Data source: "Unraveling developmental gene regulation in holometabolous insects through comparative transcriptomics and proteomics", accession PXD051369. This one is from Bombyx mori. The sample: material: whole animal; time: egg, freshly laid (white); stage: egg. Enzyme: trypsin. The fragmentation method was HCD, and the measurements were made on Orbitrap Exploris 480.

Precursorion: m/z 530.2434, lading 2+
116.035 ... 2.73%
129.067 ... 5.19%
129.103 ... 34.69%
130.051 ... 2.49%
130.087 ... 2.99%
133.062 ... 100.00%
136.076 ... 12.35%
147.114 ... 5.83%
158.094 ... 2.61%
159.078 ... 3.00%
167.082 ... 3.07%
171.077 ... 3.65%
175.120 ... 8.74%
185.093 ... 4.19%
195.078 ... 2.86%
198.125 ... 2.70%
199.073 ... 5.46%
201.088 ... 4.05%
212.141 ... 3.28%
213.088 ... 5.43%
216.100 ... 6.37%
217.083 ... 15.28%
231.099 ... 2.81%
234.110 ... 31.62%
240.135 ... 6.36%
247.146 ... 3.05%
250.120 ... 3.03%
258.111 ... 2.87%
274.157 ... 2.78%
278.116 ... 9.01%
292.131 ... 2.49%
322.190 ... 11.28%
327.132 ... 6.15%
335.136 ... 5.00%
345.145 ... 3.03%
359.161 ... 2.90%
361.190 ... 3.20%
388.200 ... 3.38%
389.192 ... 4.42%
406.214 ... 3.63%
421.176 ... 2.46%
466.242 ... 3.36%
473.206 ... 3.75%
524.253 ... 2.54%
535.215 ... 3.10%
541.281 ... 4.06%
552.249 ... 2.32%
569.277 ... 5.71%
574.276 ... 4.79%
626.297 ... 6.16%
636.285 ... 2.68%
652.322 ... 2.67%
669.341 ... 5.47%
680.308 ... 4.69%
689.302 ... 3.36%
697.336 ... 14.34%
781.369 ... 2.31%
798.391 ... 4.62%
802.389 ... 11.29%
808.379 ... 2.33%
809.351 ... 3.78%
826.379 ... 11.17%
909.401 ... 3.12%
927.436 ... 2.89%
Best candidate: KYNYGAETN, high
PTMs: none; Precursor mass error: +5.1 ppm; Intensity explained: 64%; Bonds covered: 6 of 8; From protein: Egg-specific protein (693022, Q17219); Location: 465-473; Taxon: Bombyx mori; Precursor neutral mass: 1058.472 Da
Annotation:
- y1+, 133.062
- y2+, 234.110
- b3+, 406.214
- b4+, 569.277
- b5+, 626.297
- b6+, 697.336
- b7+, 826.379
- b8+, 927.436
- y1-NH3+, 116.035
- y2-H2O+, 216.100
- y2-NH3+, 217.083
- y3-H2O+, 345.145
- y5-H2O+, 473.206
- b2-H2O+, 274.157
- b3-H2O+, 388.200
- b4-NH3+, 552.249
- b6-NH3+, 680.308
- b7-NH3+, 809.351
- a4+, 541.281
- a6+, 669.341
- internal-GA, 129.067
- internal-AE, 201.088
- internal-ET-H2O, 213.088
- internal-ET, 231.099
- internal-YN-CO, 250.120
- internal-GAE, 258.111
- internal-YN, 278.116
- internal-YGA, 292.131
- internal-NYG, 335.136
- internal-GAET, 359.161
- internal-YGAE, 421.176
- immonium Y, 136.076